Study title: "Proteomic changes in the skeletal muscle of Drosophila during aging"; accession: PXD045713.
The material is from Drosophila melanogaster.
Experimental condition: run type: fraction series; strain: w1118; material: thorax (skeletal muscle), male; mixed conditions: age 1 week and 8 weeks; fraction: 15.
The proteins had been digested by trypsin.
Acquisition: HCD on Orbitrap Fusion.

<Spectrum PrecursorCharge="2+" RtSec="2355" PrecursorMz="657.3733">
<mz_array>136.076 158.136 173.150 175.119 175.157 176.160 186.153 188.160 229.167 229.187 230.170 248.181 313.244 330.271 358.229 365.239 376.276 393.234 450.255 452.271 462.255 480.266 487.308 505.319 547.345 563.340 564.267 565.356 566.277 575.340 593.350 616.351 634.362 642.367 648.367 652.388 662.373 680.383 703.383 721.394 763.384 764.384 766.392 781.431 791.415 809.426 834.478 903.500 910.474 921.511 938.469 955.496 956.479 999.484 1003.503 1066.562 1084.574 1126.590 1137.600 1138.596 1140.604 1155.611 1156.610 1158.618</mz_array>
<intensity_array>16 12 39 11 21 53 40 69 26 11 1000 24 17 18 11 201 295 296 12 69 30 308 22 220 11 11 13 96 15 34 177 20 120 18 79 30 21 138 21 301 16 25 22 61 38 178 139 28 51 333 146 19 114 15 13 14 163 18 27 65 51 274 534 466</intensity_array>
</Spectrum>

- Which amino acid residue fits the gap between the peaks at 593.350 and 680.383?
  Spacing 87.033 -> serine (S), residue mass 87.032.

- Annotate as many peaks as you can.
  whole tag at 230.170; y6 at 921.511; b2 at 480.266; y4 at 721.394; b1 at 393.234; y1 at 376.276; y2 at 505.319; a1 at 365.239; b5 at 809.426; b3 at 593.350; b6 at 938.469; y5 at 834.478; b4 at 680.383; y3 at 634.362; a3 at 565.356; parent-H2O^2+ at 648.367; a2 at 452.271; a5 at 781.431; a6 at 910.474; b5-H2O at 791.415; b3-H2O at 575.340; b2-H2O at 462.255; a4 at 652.388; y6-H2O at 903.500; y2-H2O at 487.308; y4-H2O at 703.383; b4-H2O at 662.373; y3-H2O at 616.351; immonium Y at 136.076

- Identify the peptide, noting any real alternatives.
  * [+229.1629]-YSLSEEK[+229.1629] (0.99)